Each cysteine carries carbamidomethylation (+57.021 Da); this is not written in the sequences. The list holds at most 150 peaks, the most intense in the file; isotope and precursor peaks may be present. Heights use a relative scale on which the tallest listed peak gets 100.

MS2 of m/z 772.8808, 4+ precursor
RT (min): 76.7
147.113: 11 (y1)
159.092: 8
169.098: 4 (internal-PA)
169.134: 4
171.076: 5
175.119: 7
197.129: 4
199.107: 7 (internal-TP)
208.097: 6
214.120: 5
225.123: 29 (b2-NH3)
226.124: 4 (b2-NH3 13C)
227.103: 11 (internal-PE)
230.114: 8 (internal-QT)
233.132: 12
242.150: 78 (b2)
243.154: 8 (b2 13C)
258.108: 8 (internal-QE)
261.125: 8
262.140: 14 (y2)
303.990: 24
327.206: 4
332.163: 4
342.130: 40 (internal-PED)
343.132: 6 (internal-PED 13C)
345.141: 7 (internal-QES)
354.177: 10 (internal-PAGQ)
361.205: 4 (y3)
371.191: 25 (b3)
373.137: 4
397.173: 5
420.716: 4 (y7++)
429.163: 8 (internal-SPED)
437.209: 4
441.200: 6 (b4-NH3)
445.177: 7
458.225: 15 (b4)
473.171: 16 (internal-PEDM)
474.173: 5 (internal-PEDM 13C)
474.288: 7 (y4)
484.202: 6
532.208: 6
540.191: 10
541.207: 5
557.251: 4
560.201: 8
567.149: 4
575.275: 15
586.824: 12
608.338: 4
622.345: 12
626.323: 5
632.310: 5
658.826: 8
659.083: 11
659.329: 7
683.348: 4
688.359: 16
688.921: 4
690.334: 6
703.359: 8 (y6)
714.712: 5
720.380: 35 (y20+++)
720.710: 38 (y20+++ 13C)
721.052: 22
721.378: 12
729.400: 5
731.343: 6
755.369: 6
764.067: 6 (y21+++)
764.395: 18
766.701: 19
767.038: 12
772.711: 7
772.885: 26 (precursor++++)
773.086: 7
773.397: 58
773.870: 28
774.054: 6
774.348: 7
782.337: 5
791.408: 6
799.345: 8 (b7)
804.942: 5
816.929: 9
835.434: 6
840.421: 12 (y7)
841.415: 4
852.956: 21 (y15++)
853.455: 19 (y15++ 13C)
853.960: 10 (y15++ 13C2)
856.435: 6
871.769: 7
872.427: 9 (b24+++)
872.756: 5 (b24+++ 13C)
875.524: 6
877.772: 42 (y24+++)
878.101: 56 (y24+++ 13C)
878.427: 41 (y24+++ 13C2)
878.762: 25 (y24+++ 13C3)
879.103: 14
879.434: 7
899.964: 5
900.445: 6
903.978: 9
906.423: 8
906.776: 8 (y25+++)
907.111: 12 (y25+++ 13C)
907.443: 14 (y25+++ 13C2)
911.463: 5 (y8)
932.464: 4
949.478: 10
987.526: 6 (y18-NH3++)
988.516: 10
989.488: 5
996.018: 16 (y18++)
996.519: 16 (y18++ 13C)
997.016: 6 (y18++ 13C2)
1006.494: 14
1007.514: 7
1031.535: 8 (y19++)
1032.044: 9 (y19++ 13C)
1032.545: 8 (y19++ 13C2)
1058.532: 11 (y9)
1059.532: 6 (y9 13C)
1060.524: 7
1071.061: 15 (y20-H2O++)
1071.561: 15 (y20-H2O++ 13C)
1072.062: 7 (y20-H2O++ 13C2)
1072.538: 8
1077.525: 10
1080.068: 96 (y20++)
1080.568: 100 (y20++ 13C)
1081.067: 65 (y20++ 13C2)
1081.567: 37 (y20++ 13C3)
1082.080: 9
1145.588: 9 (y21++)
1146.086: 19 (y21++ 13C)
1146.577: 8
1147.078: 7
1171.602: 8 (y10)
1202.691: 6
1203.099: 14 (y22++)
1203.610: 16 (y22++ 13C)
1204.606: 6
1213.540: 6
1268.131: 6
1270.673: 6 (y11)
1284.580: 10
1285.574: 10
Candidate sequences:
  LQESPEDMPAGQTPHTVVLFAHNDLVDK, very strong, 99%
Modified residues: none; Elemental formula: C135H210N36O45S; Protein: DNA replication licensing factor MCM4 (MCM4, A0AAA9S1P6); Residues: 376-403; Protein's organism: Bos taurus; Residues the ladder does not order: L1-Q2, P5-E6, G11-T13, P14-V17, N23-D24

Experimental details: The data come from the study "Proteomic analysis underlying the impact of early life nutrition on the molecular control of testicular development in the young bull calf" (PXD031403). The sample is from Bos taurus. Sample details: material: testes parenchyma. Proteolysis was carried out with trypsin. MS instrument: Q Exactive | fragmentation: HCD.